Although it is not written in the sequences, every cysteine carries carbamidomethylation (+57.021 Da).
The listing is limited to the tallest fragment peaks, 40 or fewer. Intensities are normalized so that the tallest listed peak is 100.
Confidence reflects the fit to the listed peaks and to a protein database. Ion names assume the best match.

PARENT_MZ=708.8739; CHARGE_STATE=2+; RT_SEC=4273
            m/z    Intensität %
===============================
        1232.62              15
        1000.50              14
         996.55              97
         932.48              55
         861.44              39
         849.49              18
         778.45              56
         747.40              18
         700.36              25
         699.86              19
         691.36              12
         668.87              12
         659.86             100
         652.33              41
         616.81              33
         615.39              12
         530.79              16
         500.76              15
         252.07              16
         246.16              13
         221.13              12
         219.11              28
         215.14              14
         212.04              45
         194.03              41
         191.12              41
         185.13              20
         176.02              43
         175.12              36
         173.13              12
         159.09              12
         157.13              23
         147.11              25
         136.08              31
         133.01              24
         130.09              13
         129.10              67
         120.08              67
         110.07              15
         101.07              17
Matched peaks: 175.12 is y(1) +R, 747.40 is y(5), 861.44 is y(6) +N, 932.48 is y(7) +A, 530.79 is y(8)++ +K, 1232.62 is y(10) +GD, 616.81 is y(10)++, 652.33 is y(11)++ +A, 185.13 is b(2) +LA, 157.13 is a(2), 699.86 is precursor-H2O++, 700.36 is precursor-NH3++, 159.09 is imm. W
Peptide call: LAGDKANSWWLR
Probability correct: 99%
Modified residues: none | Chemical formula: C65H97N19O17 | Theoretical neutral mass: 1415.7310 Da | Precursor mass error: +1.6 ppm | Bonds covered: 7 of 11 | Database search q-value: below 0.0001 | Measured neutral mass: 1415.733 Da

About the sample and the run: Material from Mus musculus was analysed. Sample conditions: genotype: wild type; health: healthy. Proteins were proteolysed with trypsin. Which instrument and fragmentation? Q Exactive HF-X and HCD.